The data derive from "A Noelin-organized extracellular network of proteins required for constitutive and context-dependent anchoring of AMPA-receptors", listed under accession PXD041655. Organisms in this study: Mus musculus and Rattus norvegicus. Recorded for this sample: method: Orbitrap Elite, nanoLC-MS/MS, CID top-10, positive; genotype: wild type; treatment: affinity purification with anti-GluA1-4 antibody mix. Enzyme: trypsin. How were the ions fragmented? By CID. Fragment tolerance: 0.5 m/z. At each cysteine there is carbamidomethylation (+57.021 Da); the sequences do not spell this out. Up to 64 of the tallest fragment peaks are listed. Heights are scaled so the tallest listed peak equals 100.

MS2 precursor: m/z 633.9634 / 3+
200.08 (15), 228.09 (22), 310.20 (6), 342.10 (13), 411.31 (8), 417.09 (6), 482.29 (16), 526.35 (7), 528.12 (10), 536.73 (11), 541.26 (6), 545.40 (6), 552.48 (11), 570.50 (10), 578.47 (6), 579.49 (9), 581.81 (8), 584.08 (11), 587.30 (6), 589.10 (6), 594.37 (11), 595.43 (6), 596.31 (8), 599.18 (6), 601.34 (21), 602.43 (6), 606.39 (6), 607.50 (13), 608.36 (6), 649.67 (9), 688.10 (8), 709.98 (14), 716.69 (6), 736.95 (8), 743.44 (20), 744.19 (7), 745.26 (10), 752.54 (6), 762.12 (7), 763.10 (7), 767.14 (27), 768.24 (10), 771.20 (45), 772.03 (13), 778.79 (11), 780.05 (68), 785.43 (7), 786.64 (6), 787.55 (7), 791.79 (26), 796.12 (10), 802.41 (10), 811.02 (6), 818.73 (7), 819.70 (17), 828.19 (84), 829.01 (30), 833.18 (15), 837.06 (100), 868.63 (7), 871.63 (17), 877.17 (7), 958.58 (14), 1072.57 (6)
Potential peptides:
* NINPSSSQNSQNFATYK [0.99]
Chemical formula: C80H122N24O30
Calculated monoisotopic mass: 1898.8759 Da
Error: -3.9 ppm
Explained intensity: 51%
Backbone bonds with an ion: 10 of 16
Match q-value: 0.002
Observed mass: 1898.868 Da
Assignments: 837.06 [y15^2], 828.19 [b8 or y15-H2O^2], 780.05 [y14^2], 228.09 [b2], 743.44 [y6], 871.63 [y7], 482.29 [y4], 200.08 [a2], 709.98 [b13^2], 958.58 [y8], 342.10 [b3], 536.73 [y9^2], 745.26 [b14^2], 570.50 [b11-H2O^2], 796.12 [b15^2], 579.49 [b11^2], 596.31 [b6-NH3], 411.31 [y3], 688.10 [y12^2], 526.35 [b5], 310.20 [y2], 1072.57 [y9]